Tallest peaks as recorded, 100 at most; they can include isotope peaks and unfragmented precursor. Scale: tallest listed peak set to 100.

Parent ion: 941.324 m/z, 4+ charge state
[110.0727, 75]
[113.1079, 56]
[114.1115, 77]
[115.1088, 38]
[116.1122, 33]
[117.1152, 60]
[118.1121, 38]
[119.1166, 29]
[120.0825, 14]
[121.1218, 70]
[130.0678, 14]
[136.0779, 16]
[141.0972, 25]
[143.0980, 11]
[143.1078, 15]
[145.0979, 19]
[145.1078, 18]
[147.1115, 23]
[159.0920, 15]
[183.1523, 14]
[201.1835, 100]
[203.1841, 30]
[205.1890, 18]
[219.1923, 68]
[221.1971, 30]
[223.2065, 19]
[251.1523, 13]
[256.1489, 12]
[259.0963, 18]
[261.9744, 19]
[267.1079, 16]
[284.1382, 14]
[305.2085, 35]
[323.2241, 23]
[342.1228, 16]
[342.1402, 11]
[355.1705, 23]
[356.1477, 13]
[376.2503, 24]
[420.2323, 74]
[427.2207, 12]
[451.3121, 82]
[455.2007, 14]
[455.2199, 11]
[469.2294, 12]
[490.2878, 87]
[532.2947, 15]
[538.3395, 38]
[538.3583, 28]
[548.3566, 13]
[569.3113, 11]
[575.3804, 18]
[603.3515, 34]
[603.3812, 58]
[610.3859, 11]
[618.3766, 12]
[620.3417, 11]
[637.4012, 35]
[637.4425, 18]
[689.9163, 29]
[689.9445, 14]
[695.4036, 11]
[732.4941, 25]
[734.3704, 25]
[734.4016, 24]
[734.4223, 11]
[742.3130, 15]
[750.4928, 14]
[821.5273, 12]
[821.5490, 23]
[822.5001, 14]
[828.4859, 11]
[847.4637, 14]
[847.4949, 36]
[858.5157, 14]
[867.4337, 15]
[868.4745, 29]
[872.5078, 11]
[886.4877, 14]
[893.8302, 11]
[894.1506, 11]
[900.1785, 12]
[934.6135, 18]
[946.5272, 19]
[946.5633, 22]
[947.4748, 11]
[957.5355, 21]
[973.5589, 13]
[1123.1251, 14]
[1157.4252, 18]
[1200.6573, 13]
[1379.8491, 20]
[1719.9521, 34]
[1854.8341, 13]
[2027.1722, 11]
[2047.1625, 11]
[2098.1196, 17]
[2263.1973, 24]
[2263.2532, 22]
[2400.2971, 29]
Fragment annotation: imm. H = 110.0727, reporter ion = 113.1079, reporter ion = 114.1115, reporter ion = 115.1088, reporter ion = 116.1122, reporter ion = 117.1152, reporter ion = 118.1121, reporter ion = 119.1166, reporter ion = 121.1218, intact tag = 305.2085, b1 = 420.2323, y1 = 451.3121, y2 = 538.3583, b3 = 620.3417, y3 = 637.4012, b7 2+ = 689.9163, y4-H2O = 732.4941, b4 = 734.4016, y4 = 750.4928, y5 = 821.5490, b5 = 847.4949, y13 2+ = 858.5157, y6 = 934.6135, b6 = 946.5633, b12 2+ = 973.5589, b15-H2O 2+ = 1123.1251, b16 2+ = 1200.6573, b10 = 1719.9521, b13 = 2047.1625, b15 = 2263.2532, b16 = 2400.2971
Best hit: (itraq8)-DLSNLVK(itraq8)PEDIITSEHLTTLLAIVSK(itraq8), 99%
Theoretical neutral mass: 3761.1958 Da
Matched intensity: 44%
Backbone bonds with an ion: 17 of 25
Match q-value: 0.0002
Stretches of unproven order: L2-S3, P8-D10, S14-E15, L17-L20

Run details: Origin (species): Arachis hypogaea. The sample: run type: fraction series; material: shell; extract: high-pH reversed-phase peptide fraction; itraq channels: mixed treatment conditions. Peptides were generated by digestion with trypsin. Acquisition instrument: TripleTOF 5600.